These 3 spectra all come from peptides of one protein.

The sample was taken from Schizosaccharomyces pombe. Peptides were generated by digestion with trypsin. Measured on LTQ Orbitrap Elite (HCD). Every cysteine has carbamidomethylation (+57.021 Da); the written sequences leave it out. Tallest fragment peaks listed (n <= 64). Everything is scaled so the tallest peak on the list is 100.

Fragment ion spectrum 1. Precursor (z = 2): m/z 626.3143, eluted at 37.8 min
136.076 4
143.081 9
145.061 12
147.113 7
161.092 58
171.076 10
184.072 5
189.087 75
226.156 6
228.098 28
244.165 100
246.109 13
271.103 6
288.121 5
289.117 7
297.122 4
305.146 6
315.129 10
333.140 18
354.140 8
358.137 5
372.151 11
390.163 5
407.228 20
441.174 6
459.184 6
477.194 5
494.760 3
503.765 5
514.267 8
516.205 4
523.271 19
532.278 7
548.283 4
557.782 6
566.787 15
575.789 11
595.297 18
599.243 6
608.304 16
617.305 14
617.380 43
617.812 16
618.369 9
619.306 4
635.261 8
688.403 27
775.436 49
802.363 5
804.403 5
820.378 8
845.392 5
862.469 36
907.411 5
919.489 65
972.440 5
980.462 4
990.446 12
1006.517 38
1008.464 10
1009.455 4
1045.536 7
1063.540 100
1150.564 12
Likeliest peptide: TSGSGSSAPLYPK (99%)
Assigned peaks: y1 = 147.11, y2 = 244.17, y3 = 407.23, y6 = 688.40, y7 = 775.44, y8 = 862.47, y9 = 919.49, y10 = 1006.52, y10++ = 503.77, y11 = 1063.54, y11++ = 532.28, y12 = 1150.56, y12++ = 575.79, b2 = 189.09, b3 = 246.11, b4 = 333.14, b5 = 390.16, b6 = 477.19, b8 = 635.26, b10 = 845.39, b11 = 1008.46, y2-H2O = 226.16, y10-H2O++ = 494.76, y11-H2O = 1045.54, y11-H2O++ = 523.27, y12-H2O++ = 566.79, b2-H2O = 171.08, b3-H2O = 228.10, b4-H2O = 315.13, b5-H2O = 372.15, b6-H2O = 459.18, b11-H2O = 990.45, a2 = 161.09, a4 = 305.15, a11 = 980.46, parent-H2O++ = 617.31, internal-SG = 145.06, internal-SGSG = 289.12, immonium Y = 136.08

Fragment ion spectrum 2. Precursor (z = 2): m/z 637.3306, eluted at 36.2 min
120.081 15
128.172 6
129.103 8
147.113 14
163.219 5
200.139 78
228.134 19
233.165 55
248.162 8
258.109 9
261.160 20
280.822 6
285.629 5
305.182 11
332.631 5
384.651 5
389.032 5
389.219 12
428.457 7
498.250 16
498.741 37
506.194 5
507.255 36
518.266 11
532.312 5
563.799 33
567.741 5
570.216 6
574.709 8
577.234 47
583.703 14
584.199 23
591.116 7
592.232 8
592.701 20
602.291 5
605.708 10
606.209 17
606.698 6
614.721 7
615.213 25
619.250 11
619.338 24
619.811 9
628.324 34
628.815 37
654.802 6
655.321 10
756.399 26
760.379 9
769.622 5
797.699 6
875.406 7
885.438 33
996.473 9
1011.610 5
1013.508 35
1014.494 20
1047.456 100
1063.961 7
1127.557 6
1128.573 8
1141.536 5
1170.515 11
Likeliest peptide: FLQEHSLNGTK (99%)
Assigned peaks: y1 = 147.11, y2 = 248.16, y3 = 305.18, y5 = 532.31, y6 = 619.34, y7 = 756.40, y8 = 885.44, y9 = 1013.51, y9++ = 507.26, y10++ = 563.80, b2 = 261.16, b3 = 389.22, b4 = 518.27, b5 = 655.32, b10 = 1127.56, y1-H2O = 129.10, y9-NH3 = 996.47, y9-H2O++ = 498.25, y9-NH3++ = 498.74, a2 = 233.17, parent-H2O++ = 628.32, parent-NH3++ = 628.82, internal-LN-CO = 200.14, internal-LN = 228.13, internal-QE = 258.11, immonium F = 120.08

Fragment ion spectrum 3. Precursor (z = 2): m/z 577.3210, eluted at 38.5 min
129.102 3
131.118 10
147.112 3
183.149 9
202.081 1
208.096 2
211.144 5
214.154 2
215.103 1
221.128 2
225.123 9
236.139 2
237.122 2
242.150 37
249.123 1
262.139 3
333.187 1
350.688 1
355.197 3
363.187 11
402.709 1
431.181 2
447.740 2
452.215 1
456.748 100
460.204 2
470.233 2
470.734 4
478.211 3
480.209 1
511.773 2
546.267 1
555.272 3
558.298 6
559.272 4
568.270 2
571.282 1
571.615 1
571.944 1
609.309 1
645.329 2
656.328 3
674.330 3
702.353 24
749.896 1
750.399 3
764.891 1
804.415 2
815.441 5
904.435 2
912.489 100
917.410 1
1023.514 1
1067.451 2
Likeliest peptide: LQPIGSPQASR (99%)
Assigned peaks: y3 = 333.19, y5 = 558.30, y6 = 645.33, y7 = 702.35, y8 = 815.44, y9 = 912.49, y9++ = 456.75, b2 = 242.15, y9-H2O++ = 447.74, y10-NH3 = 1023.51, y10-H2O++ = 511.77, b2-NH3 = 225.12, b8-NH3 = 804.42, a2 = 214.15, internal-PI-CO = 183.15, internal-PI = 211.14, internal-PIGS = 355.20

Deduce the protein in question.
RNA-binding post-transcriptional regulator cip1 (cip1, O42923).

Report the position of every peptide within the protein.
LQPIGSPQASR (44-54), TSGSGSSAPLYPK (56-68), FLQEHSLNGTK (416-426).

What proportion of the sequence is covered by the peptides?
7% of the sequence (35 out of 490 residues).